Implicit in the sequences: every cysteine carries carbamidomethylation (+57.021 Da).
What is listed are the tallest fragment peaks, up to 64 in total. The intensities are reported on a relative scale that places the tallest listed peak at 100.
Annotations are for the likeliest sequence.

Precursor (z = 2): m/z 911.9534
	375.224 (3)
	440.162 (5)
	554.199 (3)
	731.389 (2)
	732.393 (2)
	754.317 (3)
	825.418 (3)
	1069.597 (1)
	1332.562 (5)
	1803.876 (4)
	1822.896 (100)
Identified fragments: precursor = 1822.896, b(3) = 440.162, b(11)-NH3 = 1332.562, b(6) = 754.317, y(14)++ = 825.418, b(4) = 554.199, y(3) = 375.224, y(6) = 731.389, y(9) = 1069.597
Putative peptide: (+42.01)-MEHNLSPLQQEVLDK
Certainty: 90%
Also possible: none found
PTMs: acetylation on the N-terminus
Elemental formula: C78H127N21O27S
Calculated monoisotopic mass: 1821.8931 Da
Precursor mass error: -0.5 ppm
Matched intensity: 95%
Bond coverage: 6 of 14
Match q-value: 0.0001
Protein: DASH complex subunit DAD3 (DAD3, P69850)
Position in protein: 1-15

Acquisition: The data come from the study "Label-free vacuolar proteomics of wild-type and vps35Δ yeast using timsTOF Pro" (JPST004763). The sample was obtained from Saccharomyces cerevisiae. Conditions of this sample: strain: BY4741; material: isolated vacuoles; genotype: vps35 deletion; time: stationary phase. Proteolysis was carried out with trypsin. The instrument used was timsTOF Pro.